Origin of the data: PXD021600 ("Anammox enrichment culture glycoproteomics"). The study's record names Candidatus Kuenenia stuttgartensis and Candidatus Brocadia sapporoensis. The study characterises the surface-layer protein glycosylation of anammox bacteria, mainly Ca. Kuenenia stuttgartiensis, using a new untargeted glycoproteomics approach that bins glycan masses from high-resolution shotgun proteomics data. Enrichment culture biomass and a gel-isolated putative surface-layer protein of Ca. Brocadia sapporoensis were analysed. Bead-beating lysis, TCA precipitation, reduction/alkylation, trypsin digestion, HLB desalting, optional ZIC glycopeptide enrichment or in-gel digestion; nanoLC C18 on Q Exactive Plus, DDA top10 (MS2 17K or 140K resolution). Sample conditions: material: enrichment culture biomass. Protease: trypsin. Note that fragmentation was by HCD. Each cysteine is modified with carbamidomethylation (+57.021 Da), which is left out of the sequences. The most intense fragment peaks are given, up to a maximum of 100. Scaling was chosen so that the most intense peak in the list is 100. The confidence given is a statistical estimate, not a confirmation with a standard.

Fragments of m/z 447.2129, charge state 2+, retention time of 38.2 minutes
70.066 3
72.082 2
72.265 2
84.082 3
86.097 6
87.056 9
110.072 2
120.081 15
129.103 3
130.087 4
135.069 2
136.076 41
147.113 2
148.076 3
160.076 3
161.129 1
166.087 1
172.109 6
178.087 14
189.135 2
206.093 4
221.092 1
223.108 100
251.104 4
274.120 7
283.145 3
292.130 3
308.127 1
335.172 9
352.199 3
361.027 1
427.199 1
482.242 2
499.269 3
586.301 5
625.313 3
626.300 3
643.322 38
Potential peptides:
* SYGSFYR[Methyl] | strong
Formula: C42H56N10O12 | Backbone bonds with an ion: 5 of 6 | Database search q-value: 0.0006 | Order not fixed by the main ion series: S1-Y2
Marked peaks: 120.081 imm(F); 136.076 imm(Y); 172.109 y(1)-NH3; 189.135 y(1); 221.092 int. YG; 223.108 a(2); 251.104 b(2); 274.120 int. GSF-H2O; 292.130 int. GSF; 308.127 b(3); 335.172 y(2)-NH3; 352.199 y(2); 482.242 y(3)-NH3; 499.269 y(3); 586.301 y(4); 625.313 y(5)-H2O; 626.300 y(5)-NH3; 643.322 y(5)